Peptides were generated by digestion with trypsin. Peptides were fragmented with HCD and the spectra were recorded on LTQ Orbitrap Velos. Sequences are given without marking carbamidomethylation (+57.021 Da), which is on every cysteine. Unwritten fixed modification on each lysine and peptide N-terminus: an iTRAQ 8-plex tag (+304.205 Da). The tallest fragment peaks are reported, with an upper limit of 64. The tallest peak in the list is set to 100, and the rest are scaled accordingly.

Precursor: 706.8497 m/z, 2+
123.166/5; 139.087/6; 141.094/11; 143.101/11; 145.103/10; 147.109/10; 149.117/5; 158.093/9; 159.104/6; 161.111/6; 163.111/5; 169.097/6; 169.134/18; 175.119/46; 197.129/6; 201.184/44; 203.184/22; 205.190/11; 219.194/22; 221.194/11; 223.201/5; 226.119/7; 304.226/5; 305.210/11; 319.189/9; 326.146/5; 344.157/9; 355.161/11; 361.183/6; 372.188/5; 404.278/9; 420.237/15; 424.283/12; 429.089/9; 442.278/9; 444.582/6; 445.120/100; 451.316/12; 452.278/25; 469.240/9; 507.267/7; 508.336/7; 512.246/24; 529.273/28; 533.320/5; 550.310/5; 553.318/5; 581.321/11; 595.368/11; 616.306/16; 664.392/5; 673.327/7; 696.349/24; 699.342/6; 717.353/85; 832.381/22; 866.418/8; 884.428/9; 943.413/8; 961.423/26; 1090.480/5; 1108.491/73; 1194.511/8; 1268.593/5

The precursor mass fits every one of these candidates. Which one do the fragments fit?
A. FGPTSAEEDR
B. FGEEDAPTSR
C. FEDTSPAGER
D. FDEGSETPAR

C
b and y ions that find a matching peak: 3 for A, 3 for B, 11 for C and 5 for D.

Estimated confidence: 99%
Peak identities: 158.093 -> y1-NH3; 175.119 -> y1; 226.119 -> int. PAG; 305.210 -> cleaved tag; 344.157 -> y3-NH3; 355.161 -> int. PAGE; 361.183 -> y3; 424.283 -> a1; 452.278 -> b1; 512.246 -> y5-NH3; 529.273 -> y5; 581.321 -> b2; 616.306 -> y6; 696.349 -> b3; 699.342 -> y7-H2O; 717.353 -> y7; 832.381 -> y8; 866.418 -> b5-H2O; 884.428 -> b5; 943.413 -> y9-H2O; 961.423 -> y9